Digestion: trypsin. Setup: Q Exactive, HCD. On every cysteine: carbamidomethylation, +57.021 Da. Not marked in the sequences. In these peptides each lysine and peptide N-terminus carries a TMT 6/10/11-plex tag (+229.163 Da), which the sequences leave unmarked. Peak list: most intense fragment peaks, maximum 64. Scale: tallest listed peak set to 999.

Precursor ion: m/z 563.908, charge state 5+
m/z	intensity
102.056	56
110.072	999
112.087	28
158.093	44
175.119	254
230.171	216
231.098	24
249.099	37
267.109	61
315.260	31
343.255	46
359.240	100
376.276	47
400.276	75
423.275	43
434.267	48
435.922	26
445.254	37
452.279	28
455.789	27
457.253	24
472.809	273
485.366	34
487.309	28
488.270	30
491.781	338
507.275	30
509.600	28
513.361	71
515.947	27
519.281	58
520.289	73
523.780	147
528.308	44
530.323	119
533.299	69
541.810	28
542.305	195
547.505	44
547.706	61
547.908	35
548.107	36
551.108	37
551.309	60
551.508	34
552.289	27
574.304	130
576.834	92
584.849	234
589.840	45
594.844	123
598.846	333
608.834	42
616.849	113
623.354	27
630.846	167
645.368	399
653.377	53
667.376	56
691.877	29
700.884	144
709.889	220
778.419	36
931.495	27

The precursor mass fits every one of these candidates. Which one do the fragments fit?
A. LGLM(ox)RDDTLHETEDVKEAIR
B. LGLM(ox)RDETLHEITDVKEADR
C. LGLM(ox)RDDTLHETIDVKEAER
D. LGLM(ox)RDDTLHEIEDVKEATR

Answer A: LGLM(ox)RDDTLHETEDVKEAIR.

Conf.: firm
Fragment assignments: 102.056 immonium E, 110.072 immonium H, 112.087 immonium R-NH3, 158.093 y1-NH3, 175.119 y1, 230.171 whole tag, 231.098 int. ET, 249.099 int. HE-H2O, 267.109 int. HE, 315.260 a1, 343.255 b1, 359.240 y3, 400.276 b2, 423.275 y5++, 472.809 y6++, 485.366 a3, 487.309 int. KE, 509.600 b11+++, 513.361 b3, 519.281 y11+++, 523.780 b7++, 530.323 y7++, 551.108 parent-CH4SO^5, 551.309 parent-CH4SO^5 iso1, 551.508 parent-CH4SO^5 iso2, 574.304 b8++, 594.844 y8++, 630.846 b9++, 645.368 y9++, 700.884 y10-H2O++, 709.889 y10++, 778.419 y11++